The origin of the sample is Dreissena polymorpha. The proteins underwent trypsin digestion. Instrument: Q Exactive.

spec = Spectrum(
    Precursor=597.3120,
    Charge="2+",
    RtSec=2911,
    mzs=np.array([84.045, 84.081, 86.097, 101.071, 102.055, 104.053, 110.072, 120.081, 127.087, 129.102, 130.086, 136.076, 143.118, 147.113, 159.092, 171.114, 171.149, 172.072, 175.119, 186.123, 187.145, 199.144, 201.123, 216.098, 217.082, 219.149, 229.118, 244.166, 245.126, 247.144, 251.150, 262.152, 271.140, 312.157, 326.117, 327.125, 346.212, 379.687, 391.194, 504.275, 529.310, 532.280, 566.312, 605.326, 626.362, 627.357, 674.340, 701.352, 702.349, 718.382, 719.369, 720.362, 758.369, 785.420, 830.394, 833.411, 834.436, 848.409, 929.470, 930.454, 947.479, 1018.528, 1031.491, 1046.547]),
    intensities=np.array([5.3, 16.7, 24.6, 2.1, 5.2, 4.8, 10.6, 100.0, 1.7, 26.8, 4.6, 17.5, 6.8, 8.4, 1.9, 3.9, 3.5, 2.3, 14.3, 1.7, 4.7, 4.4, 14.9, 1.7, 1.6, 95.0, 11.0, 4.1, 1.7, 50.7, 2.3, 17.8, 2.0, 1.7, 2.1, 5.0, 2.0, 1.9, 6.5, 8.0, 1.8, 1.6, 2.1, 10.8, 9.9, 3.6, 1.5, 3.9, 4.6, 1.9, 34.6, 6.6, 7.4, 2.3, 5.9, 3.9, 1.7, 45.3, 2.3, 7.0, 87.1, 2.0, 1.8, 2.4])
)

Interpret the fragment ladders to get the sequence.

Precursor m/z 597.3120 at 2+ works out to 1192.609 Da neutral mass.

Stepping through the y ions from the C-terminus, beginning from water plus a proton (19.018):
y1 175.119: +156.101 = R
y2 262.152: +87.033 = S
y3 391.194: +129.042 = E
y4 504.275: +113.081 = L/I
y5 605.326: +101.051 = T
y6 719.369: +114.043 = N
y7 848.409: +129.040 = E
y8 947.479: +99.070 = V
y9 1046.547: +99.068 = V
Gap from the last y ion to MH+: 147.07 = F

Reading from the N-terminal end, the b series starts at a proton (1.007):
b2 247.144: +246.137 = a gap that fits F + V (order open)
b3 346.212: +99.068 = V

Peptide match FVVENTLESR; calc. mass 1192.609 Da. The steps do not tell L from I, so the letters chosen there are not shown by the ladders.

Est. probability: 99%
Interpreted peaks: 84.045 = imm. E-H2O, 86.097 = imm. L/I, 102.055 = imm. E, 120.081 = imm. F, 171.149 = VV-CO internal, 175.119 = y1, 199.144 = VV internal, 201.123 = VE-CO internal, 216.098 = NT internal, 217.082 = ES internal, 219.149 = a2, 229.118 = VE internal, 245.126 = y2-NH3, 247.144 = b2, 262.152 = y2, 346.212 = b3, 391.194 = y3, 504.275 = y4, 605.326 = y5, 701.352 = y6-H2O, 719.369 = y6, 785.420 = b7-H2O, 830.394 = y7-H2O, 848.409 = y7, 929.470 = y8-H2O, 930.454 = y8-NH3, 947.479 = y8, 1046.547 = y9